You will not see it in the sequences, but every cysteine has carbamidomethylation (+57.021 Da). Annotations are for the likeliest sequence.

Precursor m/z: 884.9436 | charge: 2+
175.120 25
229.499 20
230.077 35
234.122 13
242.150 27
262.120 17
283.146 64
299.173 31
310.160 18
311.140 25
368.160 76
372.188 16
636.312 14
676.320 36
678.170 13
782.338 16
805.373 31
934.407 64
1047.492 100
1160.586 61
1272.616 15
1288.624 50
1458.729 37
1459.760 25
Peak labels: 175.120 = y1 | 242.150 = internal LQ | 283.146 = a2 | 299.173 = internal GLQ | 311.140 = b2 | 368.160 = b3 | 636.312 = y10-NH3++ | 676.320 = y5 | 805.373 = y6 | 934.407 = y7 | 1047.492 = y8 | 1160.586 = y9 | 1288.624 = y10 | 1458.729 = y12
Ranked matches:
- FYGLQILEECINNR (0.99)
Mods: only the fixed ones
Formula: C78H121N21O24S
Theoretical neutral mass: 1767.8614 Da
Precursor error: +6.4 ppm
Precursor neutral mass: 1767.873 Da

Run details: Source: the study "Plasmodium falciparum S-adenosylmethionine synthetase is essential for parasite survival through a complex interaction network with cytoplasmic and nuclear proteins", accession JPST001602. Sample details: organism: Plasmodium falciparum; strain: NF54; extract: streptavidin pull-down of biotinylated proteins; method: nanoLC-MS/MS Orbitrap Exploris 480 DDA positive mode. Digestion protease: trypsin. Fragmentation by HCD.